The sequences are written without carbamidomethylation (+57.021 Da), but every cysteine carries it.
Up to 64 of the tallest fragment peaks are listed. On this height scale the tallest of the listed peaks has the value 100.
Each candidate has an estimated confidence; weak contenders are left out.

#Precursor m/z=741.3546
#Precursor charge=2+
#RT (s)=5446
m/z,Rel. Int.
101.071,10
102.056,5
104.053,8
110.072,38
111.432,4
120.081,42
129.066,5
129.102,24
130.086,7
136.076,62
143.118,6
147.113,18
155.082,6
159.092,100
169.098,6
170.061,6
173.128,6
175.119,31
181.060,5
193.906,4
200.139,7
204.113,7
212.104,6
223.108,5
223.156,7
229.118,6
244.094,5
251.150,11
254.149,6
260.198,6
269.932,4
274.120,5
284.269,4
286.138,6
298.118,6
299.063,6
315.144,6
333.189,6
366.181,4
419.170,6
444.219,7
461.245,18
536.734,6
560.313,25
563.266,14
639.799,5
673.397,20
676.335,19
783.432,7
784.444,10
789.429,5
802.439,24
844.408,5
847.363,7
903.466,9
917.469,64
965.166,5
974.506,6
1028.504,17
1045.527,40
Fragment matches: 175.119 y1 +R, 333.189 y3 +GT, 461.245 y4 +Q, 560.313 y5 +V, 673.397 y6 +I, 802.439 y7 +E, 917.469 y8 +D, 1045.527 y9 +Q, 444.219 y4-NH3, 1028.504 y9-NH3, 419.170 b3-H2O, 223.108 a2, 244.094 internal QD, 274.120 internal SW, 315.144 internal WQ, 101.071 imm(Q), 102.056 imm(E), 136.076 imm(Y), 159.092 imm(W)
Putative IDs:
#1 YSWQDEIVQGTR (confidence 0.99)
Mods: none | Precursor error: -0.0 ppm | Matched intensity: 55% | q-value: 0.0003 | Protein match: Synemin (SYNM, O15061) | Protein positions: 863-874 | Observed mass: 1480.695 Da

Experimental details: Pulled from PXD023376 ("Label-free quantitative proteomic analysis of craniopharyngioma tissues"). Sample from Homo sapiens. Label-free proteomic comparison of the two craniopharyngioma subtypes, adamantinomatous (ACP) and papillary (PCP), using frozen tumor tissue. Six ACP and six PCP tumors were each analysed by single-run LC-MS/MS to find subtype-associated protein changes. Sample conditions: material: tumor tissue; clinical group: adamantinomatous craniopharyngioma. Proteins were proteolysed with trypsin. Mass spectrometer Q Exactive Plus, fragmentation HCD.